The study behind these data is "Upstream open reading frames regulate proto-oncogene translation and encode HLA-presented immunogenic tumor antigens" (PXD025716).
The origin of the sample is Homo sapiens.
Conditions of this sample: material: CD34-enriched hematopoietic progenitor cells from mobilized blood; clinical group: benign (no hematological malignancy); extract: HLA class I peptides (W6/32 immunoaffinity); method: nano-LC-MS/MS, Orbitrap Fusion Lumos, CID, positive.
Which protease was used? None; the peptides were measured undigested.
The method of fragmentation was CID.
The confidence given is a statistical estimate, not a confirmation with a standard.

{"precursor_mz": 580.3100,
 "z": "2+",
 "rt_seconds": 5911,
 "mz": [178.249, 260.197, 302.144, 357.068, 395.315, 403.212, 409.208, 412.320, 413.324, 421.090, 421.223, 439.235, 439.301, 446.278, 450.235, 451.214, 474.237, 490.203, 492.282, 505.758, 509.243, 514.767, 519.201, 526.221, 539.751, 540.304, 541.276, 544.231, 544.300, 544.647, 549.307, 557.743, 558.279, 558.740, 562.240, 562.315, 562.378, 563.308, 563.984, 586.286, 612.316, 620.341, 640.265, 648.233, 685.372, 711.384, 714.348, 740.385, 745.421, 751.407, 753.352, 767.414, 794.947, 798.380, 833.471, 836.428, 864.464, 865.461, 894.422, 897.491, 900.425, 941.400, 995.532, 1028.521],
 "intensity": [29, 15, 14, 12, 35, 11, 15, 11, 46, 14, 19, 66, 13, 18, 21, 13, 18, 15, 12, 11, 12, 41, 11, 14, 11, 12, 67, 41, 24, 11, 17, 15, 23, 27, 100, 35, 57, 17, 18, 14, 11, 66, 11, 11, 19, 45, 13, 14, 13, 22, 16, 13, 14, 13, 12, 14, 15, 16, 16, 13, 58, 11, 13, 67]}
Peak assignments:
260.20,y2
446.28,y3
505.76,b8-H2O^2
514.77,b8^2
586.29,b5
714.35,b6
836.43,y6
900.43,b7
1028.52,b8
Candidate sequences:
#1 (pyro)-QLVDFQWKL: tentative
Looks chimeric with: SWPGLAVGNLF, charge 2, m/z 580.81; its peaks: y4 450.24, b5 541.28, y5 549.31, b6 612.32, y6 620.34, b7 711.38, b10 995.53